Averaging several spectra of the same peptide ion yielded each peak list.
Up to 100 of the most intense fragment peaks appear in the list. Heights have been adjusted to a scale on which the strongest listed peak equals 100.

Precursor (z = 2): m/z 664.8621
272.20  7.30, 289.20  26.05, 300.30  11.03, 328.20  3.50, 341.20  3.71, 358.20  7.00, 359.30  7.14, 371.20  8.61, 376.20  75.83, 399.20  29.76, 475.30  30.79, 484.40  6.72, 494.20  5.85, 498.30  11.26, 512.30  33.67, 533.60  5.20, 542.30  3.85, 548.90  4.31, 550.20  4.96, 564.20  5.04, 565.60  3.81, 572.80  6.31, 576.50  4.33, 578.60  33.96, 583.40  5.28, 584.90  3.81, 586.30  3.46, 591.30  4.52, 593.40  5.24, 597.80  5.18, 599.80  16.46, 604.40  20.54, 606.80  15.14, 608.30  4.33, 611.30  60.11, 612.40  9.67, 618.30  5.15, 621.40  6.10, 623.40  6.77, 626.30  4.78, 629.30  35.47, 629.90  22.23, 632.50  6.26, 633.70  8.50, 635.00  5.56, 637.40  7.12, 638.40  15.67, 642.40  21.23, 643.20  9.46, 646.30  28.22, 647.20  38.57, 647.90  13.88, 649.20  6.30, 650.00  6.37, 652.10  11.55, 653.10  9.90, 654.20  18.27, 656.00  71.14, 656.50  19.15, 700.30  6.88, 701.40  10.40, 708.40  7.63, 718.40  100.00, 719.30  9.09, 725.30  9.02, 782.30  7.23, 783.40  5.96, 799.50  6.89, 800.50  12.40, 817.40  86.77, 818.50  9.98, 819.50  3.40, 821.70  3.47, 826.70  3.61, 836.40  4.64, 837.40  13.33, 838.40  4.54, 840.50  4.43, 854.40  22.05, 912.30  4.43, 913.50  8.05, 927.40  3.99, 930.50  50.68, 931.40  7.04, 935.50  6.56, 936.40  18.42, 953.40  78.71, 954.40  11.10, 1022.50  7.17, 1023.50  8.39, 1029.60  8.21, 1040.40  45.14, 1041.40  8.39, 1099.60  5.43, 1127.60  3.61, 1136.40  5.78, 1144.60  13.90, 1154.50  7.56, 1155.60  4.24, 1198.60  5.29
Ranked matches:
1. AIDVIVNEVSNR 0.99
Modifications: none
Theoretical neutral mass: 1327.7096 Da
Backbone bonds with an ion: 11 of 11
Source protein: Heat shock protein homolog pss1 (pss1, O59838)
Organism: Schizosaccharomyces pombe
Order not shown by the fragments: none
Peak annotations: 289.20 [y2]; 358.20 [y3-H2O]; 371.20 [a4]; 376.20 [y3]; 399.20 [b4]; 475.30 [y4]; 484.40 [a5]; 494.20 [b5-H2O]; 512.30 [b5]; 572.80 [y10(2+)]; 583.40 [a6]; 586.30 [y5-H2O]; 593.40 [b6-H2O]; 604.40 [y5]; 611.30 [b6]; 612.40 [b6 iso1]; 629.30 [y11(2+)]; 656.00 [prec-H2O(2+)]; 700.30 [y6-H2O]; 708.40 [b7-NH3]; 718.40 [y6]; 719.30 [y6 iso1]; 725.30 [b7]; 817.40 [y7]; 818.50 [y7 iso1]; 836.40 [b8-H2O]; 837.40 [b8-NH3]; 838.40 [b8-NH3 iso1]; 854.40 [b8]; 913.50 [y8-NH3]; 930.50 [y8]; 931.40 [y8 iso1]; 935.50 [b9-H2O]; 936.40 [b9-NH3]; 953.40 [b9]; 954.40 [b9 iso1]; 1022.50 [b10-H2O]; 1023.50 [b10-NH3]; 1029.60 [y9]; 1127.60 [y10-NH3]; 1144.60 [y10]; 1154.50 [b11]; 1155.60 [b11 iso1]

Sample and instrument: The sample derives from Schizosaccharomyces pombe. Fragmentation was done with CID. MS2 resolution: low (0.5 m/z tolerance).